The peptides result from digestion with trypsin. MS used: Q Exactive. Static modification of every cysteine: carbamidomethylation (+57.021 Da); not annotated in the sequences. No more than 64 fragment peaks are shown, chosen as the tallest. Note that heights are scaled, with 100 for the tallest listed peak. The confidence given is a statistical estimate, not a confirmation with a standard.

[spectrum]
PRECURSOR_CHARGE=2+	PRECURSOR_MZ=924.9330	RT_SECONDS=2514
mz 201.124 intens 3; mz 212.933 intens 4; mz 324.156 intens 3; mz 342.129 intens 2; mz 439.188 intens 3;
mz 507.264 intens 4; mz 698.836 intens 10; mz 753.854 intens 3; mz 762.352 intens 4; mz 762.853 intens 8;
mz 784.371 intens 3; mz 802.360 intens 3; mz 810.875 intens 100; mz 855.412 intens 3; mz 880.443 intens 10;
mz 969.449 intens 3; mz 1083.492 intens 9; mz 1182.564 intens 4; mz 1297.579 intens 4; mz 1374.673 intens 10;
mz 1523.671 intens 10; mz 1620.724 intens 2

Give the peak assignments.
201.124 [a2], 324.156 [internal PPE], 342.129 [internal PED], 507.264 [y4], 762.352 [y13(2+)], 784.371 [y6], 802.360 [y14-NH3(2+)], 810.875 [y14(2+)], 855.412 [y7], 969.449 [y8], 1083.492 [y9], 1182.564 [y10], 1297.579 [y11], 1523.671 [y13], 1620.724 [y14]

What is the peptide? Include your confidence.
EVPPEDVNNANYFQGR - confident

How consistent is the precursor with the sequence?
We calculate m/z 924.9292, so the error is +4.1 ppm.